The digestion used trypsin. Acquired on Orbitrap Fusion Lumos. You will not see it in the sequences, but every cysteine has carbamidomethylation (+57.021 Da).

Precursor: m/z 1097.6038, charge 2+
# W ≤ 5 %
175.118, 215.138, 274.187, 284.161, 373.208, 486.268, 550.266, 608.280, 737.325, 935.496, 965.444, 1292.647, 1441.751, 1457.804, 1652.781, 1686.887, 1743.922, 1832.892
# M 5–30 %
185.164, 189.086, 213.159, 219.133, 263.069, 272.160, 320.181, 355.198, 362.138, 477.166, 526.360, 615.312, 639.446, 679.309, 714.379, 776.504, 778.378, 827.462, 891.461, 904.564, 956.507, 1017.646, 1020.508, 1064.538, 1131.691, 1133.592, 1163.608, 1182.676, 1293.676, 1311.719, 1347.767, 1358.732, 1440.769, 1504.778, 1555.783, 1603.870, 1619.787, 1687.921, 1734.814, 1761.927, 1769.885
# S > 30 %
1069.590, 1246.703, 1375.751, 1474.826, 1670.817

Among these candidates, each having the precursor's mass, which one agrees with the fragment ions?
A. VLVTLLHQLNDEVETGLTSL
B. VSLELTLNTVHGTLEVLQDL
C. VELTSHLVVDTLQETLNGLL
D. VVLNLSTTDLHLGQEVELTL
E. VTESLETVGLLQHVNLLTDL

A: VLVTLLHQLNDEVETGLTSL. Compare the matched b and y ions: 17 for A, 0 for B, 0 for C, 0 for D and 0 for E.

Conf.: almost certain, 99%
Peaks accounted for: y2 (219.133), y3 (320.181), y14 (1555.783), y14²⁺ (778.378), y16²⁺ (891.461), b2 (213.159), b5 (526.360), b6 (639.446), b7 (776.504), b8 (904.564), b9 (1017.646), b10 (1131.691), b11 (1246.703), b12 (1375.751), b13 (1474.826), b14 (1603.870), b16 (1761.927), b12-NH3 (1358.732), b13-NH3 (1457.804), b15-H2O (1686.887), b16-H2O (1743.922), a2 (185.164), a12 (1347.767), int(TS) (189.086), int(TL) (215.138), int(TGL) (272.160), int(TGLT) (373.208)